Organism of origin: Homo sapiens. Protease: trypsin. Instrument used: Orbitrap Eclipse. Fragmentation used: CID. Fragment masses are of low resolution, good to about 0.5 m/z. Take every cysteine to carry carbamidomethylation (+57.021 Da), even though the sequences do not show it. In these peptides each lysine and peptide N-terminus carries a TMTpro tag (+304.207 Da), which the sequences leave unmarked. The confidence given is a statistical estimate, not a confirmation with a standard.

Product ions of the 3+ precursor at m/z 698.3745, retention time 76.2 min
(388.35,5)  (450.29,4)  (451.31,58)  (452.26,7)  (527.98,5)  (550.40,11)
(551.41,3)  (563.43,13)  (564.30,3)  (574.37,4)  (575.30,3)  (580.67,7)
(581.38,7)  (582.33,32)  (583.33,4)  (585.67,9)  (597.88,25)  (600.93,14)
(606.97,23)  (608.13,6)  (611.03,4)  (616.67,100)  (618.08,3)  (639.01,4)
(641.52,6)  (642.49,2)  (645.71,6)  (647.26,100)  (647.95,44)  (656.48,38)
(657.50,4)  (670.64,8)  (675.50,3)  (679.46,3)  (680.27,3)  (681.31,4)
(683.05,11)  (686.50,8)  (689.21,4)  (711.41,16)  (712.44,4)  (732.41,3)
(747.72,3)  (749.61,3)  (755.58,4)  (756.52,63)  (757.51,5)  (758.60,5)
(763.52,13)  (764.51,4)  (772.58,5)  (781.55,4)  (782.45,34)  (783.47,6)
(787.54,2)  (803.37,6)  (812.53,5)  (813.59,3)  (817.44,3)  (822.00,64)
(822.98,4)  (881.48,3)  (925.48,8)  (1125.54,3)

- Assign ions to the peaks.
  451.31: y(1)
452.26: y(1) isotope
550.40: a(3)
563.43: b(8)^2
582.33: y(2)
583.33: y(2) isotope
597.88: b(9)-18^2
606.97: b(9)^2
641.52: y(9)^2
647.26: b(10)-18^2
656.48: b(10)^2
683.05: b(11)-18^2
711.41: y(3)
712.44: y(3) isotope
756.52: b(12)^2
758.60: y(11)^2
782.45: y(4)
783.47: y(4) isotope
812.53: b(5)
813.59: b(5) isotope
822.00: b(13)^2
881.48: y(5)
925.48: b(6)
1125.54: b(8)

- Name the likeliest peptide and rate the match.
  ASDFSLEASVAEMK (0.99)

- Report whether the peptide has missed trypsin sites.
  None present.

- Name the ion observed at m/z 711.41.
  m/z 711.41 is assigned as y(3), that is, the last 3 residues (EMK), charge 1+.

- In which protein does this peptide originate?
  Kinetochore-associated protein DSN1 homolog (DSN1, Q9H410), residues 199 to 212.

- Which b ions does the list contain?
  b5, b6, b8, b9, b10, b12 and b13.